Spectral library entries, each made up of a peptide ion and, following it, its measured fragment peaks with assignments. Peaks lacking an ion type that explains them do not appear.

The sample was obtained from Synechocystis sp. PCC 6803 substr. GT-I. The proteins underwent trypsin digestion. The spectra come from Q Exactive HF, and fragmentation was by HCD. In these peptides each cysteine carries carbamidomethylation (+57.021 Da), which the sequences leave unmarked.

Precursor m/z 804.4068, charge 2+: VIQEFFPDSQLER
120.081 19 Imm-F
175.119 9 y1
185.165 27 a2
213.087 2 PD internal
213.160 13 b2
230.114 6 QE-CO internal
240.098 5 QE-H2O internal
242.150 7 IQ internal
258.109 21 QE internal
267.149 1 FF-CO internal
277.118 3 EF internal
295.144 1 FF internal
341.218 16 b3
360.155 1 FPD internal
371.193 5 IQE internal
387.166 3 QEF-H2O internal
405.177 13 QEF internal
417.246 2 y3
422.711 6 y7^2
424.186 2 EFF internal
442.266 2 a4
470.261 11 b4
496.246 2 y8^2
507.223 2 FFPD internal
518.261 2 IQEF internal
545.305 1 y4
552.244 3 QEFF internal
589.334 3 a5
617.330 5 b5
632.336 23 y5
689.326 16 y11-H2O^2
747.364 5 y6
764.401 1 b6
826.407 2 y7-H2O
827.389 2 y7-NH3
844.416 100 y7
974.463 2 y8-NH3
991.485 48 y8
1138.553 35 y9
1249.585 3 y10-H2O
1267.596 28 y10
1377.641 1 y11-H2O
1378.630 6 y11-NH3
1395.655 11 y11
ID confidence: 99%